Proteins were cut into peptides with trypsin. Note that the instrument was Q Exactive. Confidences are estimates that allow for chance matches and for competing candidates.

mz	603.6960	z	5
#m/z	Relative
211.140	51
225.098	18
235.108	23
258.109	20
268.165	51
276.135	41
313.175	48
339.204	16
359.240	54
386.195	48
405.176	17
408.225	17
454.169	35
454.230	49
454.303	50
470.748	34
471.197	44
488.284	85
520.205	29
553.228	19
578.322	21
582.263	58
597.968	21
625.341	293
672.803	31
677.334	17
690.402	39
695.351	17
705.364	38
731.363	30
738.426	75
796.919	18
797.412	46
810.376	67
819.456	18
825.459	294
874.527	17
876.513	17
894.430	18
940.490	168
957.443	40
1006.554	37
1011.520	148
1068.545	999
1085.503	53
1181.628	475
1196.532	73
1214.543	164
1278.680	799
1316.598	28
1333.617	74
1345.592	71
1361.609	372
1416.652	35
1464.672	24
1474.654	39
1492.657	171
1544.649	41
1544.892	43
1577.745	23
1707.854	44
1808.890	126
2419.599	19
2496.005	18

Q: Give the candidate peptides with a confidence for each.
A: HSDNKIDFQEFMIMPLGADSIHEAIR (confidence 0.99)

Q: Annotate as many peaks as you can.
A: 225.098: b2, 258.109: internal QE, 268.165: internal PLG, 276.135: internal FQ, 313.175: y5^2+, 339.204: internal PLGA, 359.240: y3, 405.176: internal FQE, 454.169: b4, 454.230: internal PLGAD, 470.748: y8^2+, 488.284: y4, 520.205: internal DFQE, 582.263: b5, 625.341: y5, 672.803: b11-17^2+, 677.334: b6-18, 695.351: b6, 705.364: y13^2+, 738.426: y6, 810.376: b7, 825.459: y7, 940.490: y8, 957.443: b8, 1011.520: y9, 1068.545: y10, 1085.503: b9, 1181.628: y11, 1196.532: b10-18, 1214.543: b10, 1278.680: y12, 1333.617: a11, 1361.609: b11, 1474.654: b12-18, 1492.657: b12

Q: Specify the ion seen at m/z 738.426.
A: It is y6 at m/z 738.426: the last 6 residues (IHEAIR), charge 1+.

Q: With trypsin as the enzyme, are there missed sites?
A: The number of missed sites is 1: after K5.

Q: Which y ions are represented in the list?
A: y3, y4, y5, y6, y7, y8, y9, y10, y11, y12 and y13.

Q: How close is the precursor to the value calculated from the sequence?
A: m/z (calc) = 603.6958; error = +0.3 ppm.